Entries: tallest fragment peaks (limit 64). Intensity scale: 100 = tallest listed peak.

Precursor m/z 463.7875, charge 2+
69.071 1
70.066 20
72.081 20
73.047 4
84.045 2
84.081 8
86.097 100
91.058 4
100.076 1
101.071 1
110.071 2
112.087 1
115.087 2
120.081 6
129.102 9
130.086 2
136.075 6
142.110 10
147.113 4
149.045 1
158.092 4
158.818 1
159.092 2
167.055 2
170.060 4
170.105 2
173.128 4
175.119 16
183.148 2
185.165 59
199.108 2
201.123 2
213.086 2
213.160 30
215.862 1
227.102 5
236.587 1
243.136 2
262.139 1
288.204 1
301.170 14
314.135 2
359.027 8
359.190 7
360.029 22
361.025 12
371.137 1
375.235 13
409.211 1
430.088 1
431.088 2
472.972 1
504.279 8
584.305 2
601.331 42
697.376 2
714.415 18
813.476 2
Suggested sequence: IVLPESLR, high
PTMs: none; Monoisotopic mass: 925.5597 Da; Bond coverage: 7 of 7; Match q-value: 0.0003; Measured neutral mass: 925.560 Da; Stretches of unproven order: none
Ions assigned:
175.119,y1
288.204,y2
375.235,y3
504.279,y4
601.331,y5
301.170,y5^2
714.415,y6
813.476,y7
213.160,b2
158.092,y1-NH3
584.305,y5-NH3
185.165,a2
173.128,int SL-CO
199.108,int PE-CO
201.123,int SL
227.102,int PE
314.135,int PES
70.066,Imm-P
72.081,Imm-V
84.045,Imm-E-H2O
86.097,Imm-L/I
112.087,Imm-R-NH3

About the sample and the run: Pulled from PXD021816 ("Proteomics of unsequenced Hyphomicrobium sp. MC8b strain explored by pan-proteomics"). Organism: Hyphomicrobium sp. MC8b. Conditions of this sample: strain: MC8b; material: cells; medium: mineral minimal medium; time: exponential phase; genome: PRJEB40967. Proteins were proteolysed with trypsin. Instrument used: Q Exactive HF.